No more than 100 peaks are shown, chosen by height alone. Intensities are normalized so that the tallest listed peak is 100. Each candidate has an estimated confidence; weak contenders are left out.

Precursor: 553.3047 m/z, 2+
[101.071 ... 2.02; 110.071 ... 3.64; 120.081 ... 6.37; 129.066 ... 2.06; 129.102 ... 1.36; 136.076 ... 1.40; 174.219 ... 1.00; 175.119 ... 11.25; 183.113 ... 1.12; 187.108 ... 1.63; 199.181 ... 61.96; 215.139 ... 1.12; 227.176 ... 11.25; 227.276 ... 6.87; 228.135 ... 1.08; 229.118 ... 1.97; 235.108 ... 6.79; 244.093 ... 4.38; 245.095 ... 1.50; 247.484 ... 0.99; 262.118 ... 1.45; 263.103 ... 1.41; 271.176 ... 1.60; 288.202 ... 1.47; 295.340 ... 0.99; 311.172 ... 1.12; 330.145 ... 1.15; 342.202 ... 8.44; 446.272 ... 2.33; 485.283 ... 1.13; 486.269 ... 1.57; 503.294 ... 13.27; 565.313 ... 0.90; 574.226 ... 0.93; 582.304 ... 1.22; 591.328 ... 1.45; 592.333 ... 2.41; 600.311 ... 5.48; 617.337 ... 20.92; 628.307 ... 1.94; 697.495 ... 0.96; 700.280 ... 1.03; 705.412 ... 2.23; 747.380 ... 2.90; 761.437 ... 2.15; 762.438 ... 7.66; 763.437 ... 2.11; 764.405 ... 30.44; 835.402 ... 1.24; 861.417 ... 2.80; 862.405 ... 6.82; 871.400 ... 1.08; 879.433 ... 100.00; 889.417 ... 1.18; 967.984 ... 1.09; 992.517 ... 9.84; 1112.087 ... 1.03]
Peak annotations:
175.12	y1
288.20	y2
446.27	y4
503.29	y5
617.34	y6
764.41	y7
879.43	y8
992.52	y9
227.18	b2
342.20	b3
271.18	y2-NH3
485.28	y5-H2O
486.27	y5-NH3
600.31	y6-NH3
747.38	y7-NH3
861.42	y8-H2O
862.41	y8-NH3
199.18	a2
215.14	int TL
229.12	int ID
235.11	int DF-CO
262.12	int FN
263.10	int DF
120.08	immonium F
Best candidate: LIDFNGGTLR
Posterior probability: 99%
Competing matches: -
Molecular formula: C49H80N14O15; Error: +1.9 ppm; Explained intensity: 83%; Cleavages seen: 8 of 9; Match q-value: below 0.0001; Precursor neutral mass: 1104.595 Da

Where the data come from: Digestion enzyme: trypsin. Precursor fragmentation: HCD.